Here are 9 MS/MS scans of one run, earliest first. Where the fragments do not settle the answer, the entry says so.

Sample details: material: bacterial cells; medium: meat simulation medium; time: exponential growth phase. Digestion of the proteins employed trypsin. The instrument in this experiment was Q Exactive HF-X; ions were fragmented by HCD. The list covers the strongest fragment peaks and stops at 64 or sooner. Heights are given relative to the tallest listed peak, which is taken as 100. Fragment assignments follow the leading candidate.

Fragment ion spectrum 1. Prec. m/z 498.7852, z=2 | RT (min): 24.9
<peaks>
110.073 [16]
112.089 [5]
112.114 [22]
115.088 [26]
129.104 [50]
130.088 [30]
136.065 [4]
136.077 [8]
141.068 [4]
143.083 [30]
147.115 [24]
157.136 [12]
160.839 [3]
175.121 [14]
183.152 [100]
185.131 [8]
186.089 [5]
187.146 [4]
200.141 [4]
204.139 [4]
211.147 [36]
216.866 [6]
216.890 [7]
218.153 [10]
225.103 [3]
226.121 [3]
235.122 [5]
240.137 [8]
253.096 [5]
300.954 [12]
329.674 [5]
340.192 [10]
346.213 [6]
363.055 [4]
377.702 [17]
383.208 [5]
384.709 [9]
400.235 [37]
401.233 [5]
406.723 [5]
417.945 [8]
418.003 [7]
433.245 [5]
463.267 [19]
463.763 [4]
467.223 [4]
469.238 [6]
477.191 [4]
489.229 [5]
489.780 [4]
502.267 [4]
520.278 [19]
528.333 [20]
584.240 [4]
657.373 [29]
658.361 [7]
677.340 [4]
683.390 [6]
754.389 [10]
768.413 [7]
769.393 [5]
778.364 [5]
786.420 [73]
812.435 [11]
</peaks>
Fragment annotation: no ion series assigned
Match: unassigned
Measured neutral mass: 995.556 Da

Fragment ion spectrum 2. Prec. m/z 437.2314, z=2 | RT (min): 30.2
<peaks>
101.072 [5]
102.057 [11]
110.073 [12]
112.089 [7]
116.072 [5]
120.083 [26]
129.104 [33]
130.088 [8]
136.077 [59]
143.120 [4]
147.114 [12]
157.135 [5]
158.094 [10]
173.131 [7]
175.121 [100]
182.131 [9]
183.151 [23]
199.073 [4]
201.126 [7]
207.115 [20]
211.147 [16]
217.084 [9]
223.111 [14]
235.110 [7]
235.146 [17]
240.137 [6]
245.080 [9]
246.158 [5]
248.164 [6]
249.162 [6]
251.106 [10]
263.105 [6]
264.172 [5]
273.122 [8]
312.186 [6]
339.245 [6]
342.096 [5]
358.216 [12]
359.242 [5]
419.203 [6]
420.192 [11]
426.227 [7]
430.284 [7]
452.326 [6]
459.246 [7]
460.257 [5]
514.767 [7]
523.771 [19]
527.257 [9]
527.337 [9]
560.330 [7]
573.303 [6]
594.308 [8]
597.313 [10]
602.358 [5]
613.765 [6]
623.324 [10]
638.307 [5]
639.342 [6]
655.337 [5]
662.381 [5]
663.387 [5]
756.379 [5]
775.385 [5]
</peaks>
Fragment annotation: imm. E at 102.057; imm. R-NH3 at 112.089; y1-NH3 at 158.094; y1 at 175.121; a2 at 217.084; b2 at 245.080; y2 at 246.158; y5++ at 264.172; y3 at 359.242; y4 at 430.284; y5 at 527.337
Match: DETPAIAR with an M+1 precursor [very likely, 90%]
Bonds covered: 6 of 7; Protein match: Bifunctional glycosyltransferase family 2 protein/CDP-glycerol:glycerophosphate glycerophosphotransferase (KIJ07_03210, A0ABS7V2Z5); Residues: 69-76; Organism: Leuconostoc gelidum; Measured neutral mass: 872.448 Da (M+1 peak)

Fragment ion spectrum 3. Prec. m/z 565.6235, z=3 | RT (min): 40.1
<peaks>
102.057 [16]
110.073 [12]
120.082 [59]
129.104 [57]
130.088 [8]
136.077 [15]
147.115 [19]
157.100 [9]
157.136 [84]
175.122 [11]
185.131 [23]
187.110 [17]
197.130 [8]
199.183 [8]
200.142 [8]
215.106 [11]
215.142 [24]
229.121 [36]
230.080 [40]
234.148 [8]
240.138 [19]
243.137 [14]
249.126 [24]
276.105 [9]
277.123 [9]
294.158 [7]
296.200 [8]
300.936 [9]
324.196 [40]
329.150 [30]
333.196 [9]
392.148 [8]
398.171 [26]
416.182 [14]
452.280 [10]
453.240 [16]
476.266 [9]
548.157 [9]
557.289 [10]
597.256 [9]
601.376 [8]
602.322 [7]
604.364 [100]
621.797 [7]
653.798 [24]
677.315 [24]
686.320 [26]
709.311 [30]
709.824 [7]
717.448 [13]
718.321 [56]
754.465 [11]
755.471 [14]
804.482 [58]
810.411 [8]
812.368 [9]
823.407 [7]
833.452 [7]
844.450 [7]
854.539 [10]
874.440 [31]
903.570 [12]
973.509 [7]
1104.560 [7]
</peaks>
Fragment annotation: imm. E at 102.057; imm. F at 120.082; y1-H2O at 129.104; y1-NH3 at 130.088; y1 at 147.115; y2 at 234.148; a2 at 249.126; b2 at 277.123; y5-H2O++ at 294.158; b3 at 392.148; y11++ at 602.322; y7 at 833.452; y10 at 1104.560
Match: FEDVVDGVEVKNESK with an M+1 precursor [very likely, 85%]; alternatively something unlisted [long shot, 15%]
Bonds covered: 7 of 14; Measured neutral mass: 1693.849 Da (M+1 peak)

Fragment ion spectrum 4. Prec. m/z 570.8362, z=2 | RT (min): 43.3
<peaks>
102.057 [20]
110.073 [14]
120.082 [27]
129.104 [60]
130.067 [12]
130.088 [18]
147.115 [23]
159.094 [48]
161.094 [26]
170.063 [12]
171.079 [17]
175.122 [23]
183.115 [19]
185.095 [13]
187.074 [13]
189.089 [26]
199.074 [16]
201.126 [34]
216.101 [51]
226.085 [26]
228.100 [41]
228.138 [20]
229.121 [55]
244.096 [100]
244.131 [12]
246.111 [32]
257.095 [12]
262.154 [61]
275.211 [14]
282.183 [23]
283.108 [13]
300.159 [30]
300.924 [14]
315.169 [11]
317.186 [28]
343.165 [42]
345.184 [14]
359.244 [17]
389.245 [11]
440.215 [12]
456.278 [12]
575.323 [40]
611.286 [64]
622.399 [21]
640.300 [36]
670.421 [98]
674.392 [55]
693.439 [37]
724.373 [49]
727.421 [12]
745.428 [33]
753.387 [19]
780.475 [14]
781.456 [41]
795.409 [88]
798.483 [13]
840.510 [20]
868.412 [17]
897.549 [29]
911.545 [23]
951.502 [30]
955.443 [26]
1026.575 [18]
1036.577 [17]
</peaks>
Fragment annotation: imm. F at 120.082; y1-H2O at 129.104; y1-NH3 at 130.088; y1 at 147.115; a2 at 201.126; b2 at 229.121; y2 at 275.211; b3 at 300.159; y8++ at 456.278; y5 at 622.399; y6 at 693.439; y7 at 840.510; y8 at 911.545; y9 at 1026.575
Match: LDAFAYAIKK with an M+1 precursor [near certain, 99%]
Bonds covered: 7 of 9; Measured neutral mass: 1139.658 Da (M+1 peak)

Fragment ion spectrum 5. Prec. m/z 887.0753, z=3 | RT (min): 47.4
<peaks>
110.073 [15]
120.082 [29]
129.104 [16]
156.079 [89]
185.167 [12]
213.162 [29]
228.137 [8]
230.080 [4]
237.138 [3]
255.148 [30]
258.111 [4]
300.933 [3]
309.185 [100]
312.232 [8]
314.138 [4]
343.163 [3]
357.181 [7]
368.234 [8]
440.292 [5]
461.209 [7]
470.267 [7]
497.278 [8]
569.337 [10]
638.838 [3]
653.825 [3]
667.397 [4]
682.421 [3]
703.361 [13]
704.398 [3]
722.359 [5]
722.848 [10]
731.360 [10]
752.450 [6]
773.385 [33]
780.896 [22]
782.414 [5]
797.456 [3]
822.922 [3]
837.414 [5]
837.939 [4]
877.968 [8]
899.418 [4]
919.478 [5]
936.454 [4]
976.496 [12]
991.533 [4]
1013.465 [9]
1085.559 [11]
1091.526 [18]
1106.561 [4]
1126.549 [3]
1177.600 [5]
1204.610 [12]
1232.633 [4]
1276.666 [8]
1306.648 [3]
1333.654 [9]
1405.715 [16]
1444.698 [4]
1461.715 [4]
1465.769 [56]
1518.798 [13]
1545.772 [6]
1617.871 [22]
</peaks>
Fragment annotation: imm. F at 120.082; y1-H2O at 129.104; y8 at 899.418; y9 at 1013.465; y10 at 1126.549
Match: ATESMSDGFKYDSLINSESNTSFK with an M+1 precursor [toss-up, 60%]; alternatively something unlisted [toss-up, 40%]
Measured neutral mass: 2658.204 Da (M+1 peak)

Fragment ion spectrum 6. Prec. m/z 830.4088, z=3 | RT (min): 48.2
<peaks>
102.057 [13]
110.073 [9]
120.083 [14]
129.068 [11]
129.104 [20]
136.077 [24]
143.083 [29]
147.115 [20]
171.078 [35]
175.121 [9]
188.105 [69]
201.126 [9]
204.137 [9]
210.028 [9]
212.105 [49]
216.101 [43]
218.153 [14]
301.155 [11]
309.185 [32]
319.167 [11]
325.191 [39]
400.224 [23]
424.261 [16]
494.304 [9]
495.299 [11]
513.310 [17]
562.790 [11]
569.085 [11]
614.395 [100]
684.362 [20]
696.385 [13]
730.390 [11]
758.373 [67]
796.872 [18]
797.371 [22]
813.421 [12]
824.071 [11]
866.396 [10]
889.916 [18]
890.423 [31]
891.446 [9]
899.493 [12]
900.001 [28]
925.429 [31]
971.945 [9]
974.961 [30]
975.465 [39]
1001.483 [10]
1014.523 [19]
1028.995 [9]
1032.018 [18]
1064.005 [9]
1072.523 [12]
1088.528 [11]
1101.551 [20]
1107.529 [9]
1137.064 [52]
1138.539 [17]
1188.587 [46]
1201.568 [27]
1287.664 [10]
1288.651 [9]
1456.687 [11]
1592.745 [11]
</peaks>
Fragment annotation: imm. H at 110.073; y1-H2O at 129.104; imm. Y at 136.077; y1 at 147.115; a2 at 188.105; y2-NH3 at 201.126; b2 at 216.101; y2 at 218.153; int. PNI at 325.191; int. PNIV at 424.261; y4 at 494.304; int. PNIVA at 495.299; y10++ at 562.790; y6 at 696.385; y20+++ at 758.373; y14++ at 796.872; y14++ isotope at 797.371; prec-H2O+++ at 824.071; y15++ at 889.916; y15++ isotope at 890.423; y16++ at 925.429; y17++ at 974.961; y17++ isotope at 975.465; y19++ at 1088.528; y10-NH3 at 1107.529; y20++ at 1137.064; y14 at 1592.745
Match: NTPNIVAWHDTDYAGHAMYLAK with an M+1 precursor [near certain, 99%]
Bonds covered: 11 of 21; Protein match: Diacylglycerol kinase family lipid kinase (KII88_09450, A0AB35G1R3); Residues: 26-47; Organism: Leuconostoc gelidum; Measured neutral mass: 2488.205 Da (M+1 peak)

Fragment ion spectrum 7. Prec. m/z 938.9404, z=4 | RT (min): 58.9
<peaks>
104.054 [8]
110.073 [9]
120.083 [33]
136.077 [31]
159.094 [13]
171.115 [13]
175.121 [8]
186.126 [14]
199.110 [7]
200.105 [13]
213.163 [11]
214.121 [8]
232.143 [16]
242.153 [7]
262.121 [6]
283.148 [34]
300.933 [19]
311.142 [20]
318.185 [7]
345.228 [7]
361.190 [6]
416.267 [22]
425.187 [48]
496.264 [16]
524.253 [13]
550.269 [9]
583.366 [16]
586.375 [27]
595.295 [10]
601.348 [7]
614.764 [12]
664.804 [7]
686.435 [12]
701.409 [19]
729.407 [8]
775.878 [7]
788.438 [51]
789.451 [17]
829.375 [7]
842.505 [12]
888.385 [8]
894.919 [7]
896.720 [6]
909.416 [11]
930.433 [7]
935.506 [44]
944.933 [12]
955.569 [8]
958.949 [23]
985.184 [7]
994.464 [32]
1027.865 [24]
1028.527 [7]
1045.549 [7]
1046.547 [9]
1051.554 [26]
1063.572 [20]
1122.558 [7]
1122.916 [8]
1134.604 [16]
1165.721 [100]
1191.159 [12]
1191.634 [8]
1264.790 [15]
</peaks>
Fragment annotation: imm. M at 104.054; imm. H at 110.073; imm. F at 120.083; imm. W at 159.094; a2 at 171.115; y1 at 175.121; b2 at 199.110; y2 at 232.143; int. GIA at 242.153; y3 at 345.228; y4 at 416.267; y6 at 586.375; b10++ at 614.764; y7 at 701.409; y8 at 788.438; y9 at 935.506; y10-H2O at 1045.549; y10-NH3 at 1046.547; y10 at 1063.572; y11 at 1134.604
Match: TPMM[Oxidation]WDIAHEVGQNAGKDDEWGMAQFSDGIALGR with an M+3 precursor [long shot, 35%]; alternatively TPM[Oxidation]MWDIAHEVGQNAGKDDEWGMAQFSDGIALGR with an M+3 precursor [long shot, 30%]; alternatively TPMMW[Oxidation]DIAHEVGQNAGKDDEWGMAQFSDGIALGR with an M+3 precursor [long shot, 15%]; alternatively TPMMWDIAHEVGQNAGKDDEWGM[Oxidation]AQFSDGIALGR with an M+3 precursor [long shot, 5%]; alternatively something unlisted [long shot, 15%]
Positional isomers that this scan does not fully resolve.
Measured neutral mass: 3751.732 Da (M+3 peak)

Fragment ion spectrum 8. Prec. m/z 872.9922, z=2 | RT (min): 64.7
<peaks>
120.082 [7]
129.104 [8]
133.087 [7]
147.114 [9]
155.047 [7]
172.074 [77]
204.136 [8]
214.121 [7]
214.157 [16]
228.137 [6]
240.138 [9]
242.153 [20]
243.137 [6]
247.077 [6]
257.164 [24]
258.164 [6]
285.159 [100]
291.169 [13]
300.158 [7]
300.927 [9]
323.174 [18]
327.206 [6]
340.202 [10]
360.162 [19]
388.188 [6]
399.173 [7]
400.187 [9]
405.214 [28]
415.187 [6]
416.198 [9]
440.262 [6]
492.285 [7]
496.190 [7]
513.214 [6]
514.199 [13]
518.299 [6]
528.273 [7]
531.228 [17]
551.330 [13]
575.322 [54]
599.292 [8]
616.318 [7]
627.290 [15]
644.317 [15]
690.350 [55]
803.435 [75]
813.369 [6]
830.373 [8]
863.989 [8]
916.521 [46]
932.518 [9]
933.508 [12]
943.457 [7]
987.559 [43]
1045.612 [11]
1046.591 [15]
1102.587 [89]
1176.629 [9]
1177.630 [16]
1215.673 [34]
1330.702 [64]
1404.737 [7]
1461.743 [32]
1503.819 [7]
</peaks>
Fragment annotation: no ion series assigned
Match: no confident match
Measured neutral mass: 1743.970 Da

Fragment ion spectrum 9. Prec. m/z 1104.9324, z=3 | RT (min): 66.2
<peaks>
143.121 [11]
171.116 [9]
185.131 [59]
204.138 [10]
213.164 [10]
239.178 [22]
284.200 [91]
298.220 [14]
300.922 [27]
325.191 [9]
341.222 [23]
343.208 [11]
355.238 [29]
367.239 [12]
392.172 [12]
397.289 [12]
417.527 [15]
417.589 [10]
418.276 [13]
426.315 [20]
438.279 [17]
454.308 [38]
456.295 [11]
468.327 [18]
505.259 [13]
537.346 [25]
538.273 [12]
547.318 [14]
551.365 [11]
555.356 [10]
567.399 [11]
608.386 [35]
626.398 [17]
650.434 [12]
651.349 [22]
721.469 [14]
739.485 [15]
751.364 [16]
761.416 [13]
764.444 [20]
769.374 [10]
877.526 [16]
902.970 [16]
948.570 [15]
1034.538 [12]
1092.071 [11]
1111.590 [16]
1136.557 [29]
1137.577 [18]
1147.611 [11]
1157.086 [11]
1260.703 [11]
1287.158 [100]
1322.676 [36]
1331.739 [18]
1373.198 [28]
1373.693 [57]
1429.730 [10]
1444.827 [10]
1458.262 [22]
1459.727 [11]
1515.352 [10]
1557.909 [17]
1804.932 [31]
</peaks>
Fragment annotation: int. AV-CO at 143.121; int. AV at 171.116; b2 at 185.131; y2 at 204.138; int. VL at 213.164; b3 at 284.200; int. AVLG at 341.222; int. PYM at 392.172; b4 at 397.289; y4 at 418.276; a5 at 426.315; b5 at 454.308; y5 at 547.318; b6 at 567.399; b7-H2O at 650.434; b8-H2O at 721.469; b8 at 739.485; y7 at 761.416; int. PYMLTY at 769.374; y16++ at 902.970; y10 at 1136.557; y20++ at 1157.086; y22++ at 1287.158; y23++ at 1322.676; y24++ at 1373.198; y24++ isotope at 1373.693; y25++ at 1429.730; y26++ at 1458.262; y16 at 1804.932
Match: IAVLGLTAPYMLTYPSLGWKPYDVDETIGK with an M+1 precursor [very likely, 90%]
Bonds covered: 14 of 29; Measured neutral mass: 3311.775 Da (M+1 peak)